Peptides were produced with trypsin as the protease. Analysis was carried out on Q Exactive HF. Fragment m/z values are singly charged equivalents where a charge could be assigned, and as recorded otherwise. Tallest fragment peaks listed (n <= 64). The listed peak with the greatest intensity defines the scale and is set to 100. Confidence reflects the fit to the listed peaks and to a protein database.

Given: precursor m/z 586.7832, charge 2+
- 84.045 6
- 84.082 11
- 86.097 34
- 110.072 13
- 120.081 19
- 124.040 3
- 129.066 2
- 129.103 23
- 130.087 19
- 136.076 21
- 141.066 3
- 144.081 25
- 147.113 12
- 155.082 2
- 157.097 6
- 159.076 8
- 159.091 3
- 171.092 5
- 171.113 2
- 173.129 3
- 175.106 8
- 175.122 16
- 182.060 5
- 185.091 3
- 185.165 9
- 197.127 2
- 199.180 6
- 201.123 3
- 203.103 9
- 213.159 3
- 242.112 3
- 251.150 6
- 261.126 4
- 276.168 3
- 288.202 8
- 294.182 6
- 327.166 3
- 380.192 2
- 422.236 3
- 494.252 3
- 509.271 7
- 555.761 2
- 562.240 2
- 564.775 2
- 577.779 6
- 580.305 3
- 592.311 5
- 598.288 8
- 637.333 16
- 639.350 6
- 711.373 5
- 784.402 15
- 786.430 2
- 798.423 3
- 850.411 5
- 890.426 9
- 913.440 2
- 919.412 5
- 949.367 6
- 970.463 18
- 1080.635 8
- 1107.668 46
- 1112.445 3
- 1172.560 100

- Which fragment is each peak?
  [(147.113, "y1"), (294.182, "y2"), (422.236, "y4"), (509.271, "y5"), (580.305, "y6"), (637.333, "y7"), (784.402, "y8"), (913.440, "y9"), (970.463, "y10"), (203.103, "b2"), (129.103, "y1-H2O"), (130.087, "y1-NH3"), (276.168, "y2-H2O"), (185.091, "b2-H2O"), (242.112, "b3-H2O"), (175.106, "a2"), (577.779, "parent-H2O++"), (1172.560, "parent"), (84.045, "imm(E-H2O)"), (84.082, "imm(K-NH3)"), (120.081, "imm(F)")]

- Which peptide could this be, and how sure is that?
  TTGEFGASGAFK - confident, 99%

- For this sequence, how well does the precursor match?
  Since the calculated m/z is 586.7828, the error works out to +0.8 ppm.